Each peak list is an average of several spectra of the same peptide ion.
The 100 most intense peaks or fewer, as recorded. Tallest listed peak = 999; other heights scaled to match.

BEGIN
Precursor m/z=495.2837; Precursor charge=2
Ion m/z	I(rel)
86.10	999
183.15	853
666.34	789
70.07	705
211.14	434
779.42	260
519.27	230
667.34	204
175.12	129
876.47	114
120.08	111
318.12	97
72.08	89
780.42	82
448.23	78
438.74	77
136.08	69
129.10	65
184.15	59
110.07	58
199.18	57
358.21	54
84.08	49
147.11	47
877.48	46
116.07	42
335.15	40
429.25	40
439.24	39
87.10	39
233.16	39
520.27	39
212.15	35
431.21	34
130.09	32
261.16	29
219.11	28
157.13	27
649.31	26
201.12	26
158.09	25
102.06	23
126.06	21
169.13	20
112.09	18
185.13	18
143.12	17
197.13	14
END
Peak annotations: y1 +R 175.12, y2 +C(+57.02) 335.15, y3 +I 448.23, y4 +A 519.27, y5 +F 666.34, y6 +I 779.42, y7 +P 876.47, y7++ 438.74, b2 +IP 211.14, y1-NH3 158.09, y2-NH3 318.12, y3-NH3 431.21, y5-NH3 649.31, a2 183.15, int AI-CO 157.13, int AI 185.13, int FA 219.11, int IF-CO 233.16, int IF 261.16, int PIF 358.21, int PIFA 429.25, immonium P 70.07, immonium L/I 86.10, immonium R-NH3 112.09, immonium F 120.08, immonium L/I 13C 87.10, a2 13C 184.15, b2 13C 212.15, y7++ 13C 439.24, y4 13C 520.27, y5 13C 667.34, y6 13C 780.42, y7 13C 877.48
Best candidate: IPIFAIC(+57.02)R, 99%
Elemental formula: C46H76N12O10S

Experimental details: Derived from Escherichia coli. Fragment ions were generated by HCD.